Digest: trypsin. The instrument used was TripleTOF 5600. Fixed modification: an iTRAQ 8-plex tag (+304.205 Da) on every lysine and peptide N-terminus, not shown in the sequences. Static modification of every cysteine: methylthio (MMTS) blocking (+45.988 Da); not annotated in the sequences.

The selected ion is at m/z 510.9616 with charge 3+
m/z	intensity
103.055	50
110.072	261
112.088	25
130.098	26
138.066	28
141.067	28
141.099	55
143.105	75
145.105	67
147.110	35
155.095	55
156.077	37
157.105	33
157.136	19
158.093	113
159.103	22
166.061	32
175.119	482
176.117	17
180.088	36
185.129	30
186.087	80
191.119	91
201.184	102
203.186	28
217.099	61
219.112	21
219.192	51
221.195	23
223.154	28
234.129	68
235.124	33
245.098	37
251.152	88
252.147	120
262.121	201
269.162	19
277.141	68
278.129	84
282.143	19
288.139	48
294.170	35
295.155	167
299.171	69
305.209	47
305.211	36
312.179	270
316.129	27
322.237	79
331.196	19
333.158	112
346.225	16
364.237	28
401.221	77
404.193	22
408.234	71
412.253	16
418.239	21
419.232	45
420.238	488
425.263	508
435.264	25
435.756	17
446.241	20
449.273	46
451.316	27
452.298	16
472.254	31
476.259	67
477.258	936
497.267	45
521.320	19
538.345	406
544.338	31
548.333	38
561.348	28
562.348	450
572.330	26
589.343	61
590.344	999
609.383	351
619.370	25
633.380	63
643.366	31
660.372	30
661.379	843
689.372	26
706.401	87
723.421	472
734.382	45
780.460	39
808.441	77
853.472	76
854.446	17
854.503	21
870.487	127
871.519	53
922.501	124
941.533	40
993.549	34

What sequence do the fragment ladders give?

The uncharged mass of the precursor at m/z 510.9616 (3+) is 1529.863 Da.

Beginning at water plus a proton (19.018), read the y ions from the C-terminus:
y1 175.119: +156.101 = R
y2 312.179: +137.060 = H
y3 425.263: +113.084 = L/I
y4 538.345: +113.082 = L/I
y5 609.383: +71.038 = A
y6 723.421: +114.038 = N
y7 870.487: +147.066 = F
y8 941.533: +71.046 = A
Taking the last y ion from MH+ leaves 589.34 = a gap (could be E + R, or V + W, after taking off the terminal +304.21, in either order)

b ladder, read from the N-terminal end, beginning with a proton (1.007):
b1 420.238: +419.231 = D with the terminal +304.21
b2 477.258: +57.020 = G
b3 590.344: +113.086 = L/I
b4 661.379: +71.035 = A
b5 808.441: +147.062 = F
b6 922.501: +114.060 = N
b7 993.549: +71.048 = A

We match the spectrum to DGLAFNALIHR, calculated mass 1529.862 Da. Caveat: nothing in these steps tells L from I.

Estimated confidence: almost certain
Fragment assignments:
ion	m/z
y1	175.119
y2	312.179
y3	425.263
y4	538.345
y5	609.383
y6	723.421
y7	870.487
y7²⁺	435.756
y8	941.533
b1	420.238
b2	477.258
b3	590.344
b4	661.379
b5	808.441
b6	922.501
b7	993.549
y1-NH3	158.093
y2-H2O	294.170
y2-NH3	295.155
y3-NH3	408.234
y4-NH3	521.320
y6-NH3	706.401
y7-NH3	853.472
b3-H2O	572.330
b4-H2O	643.366
a2	449.273
a3	562.348
a5	780.460
LA internal	185.129
NA internal	186.087
AF-CO internal	191.119
AF internal	219.112
IH-CO internal	223.154
IH internal	251.152
FN internal	262.121
NAL internal	299.171
AFN internal	333.158
LIH internal	364.237
AFNA internal	404.193
NALI internal	412.253
LAFN internal	446.241
imm(H)	110.072
imm(R-NH3)	112.088
intact tag	305.211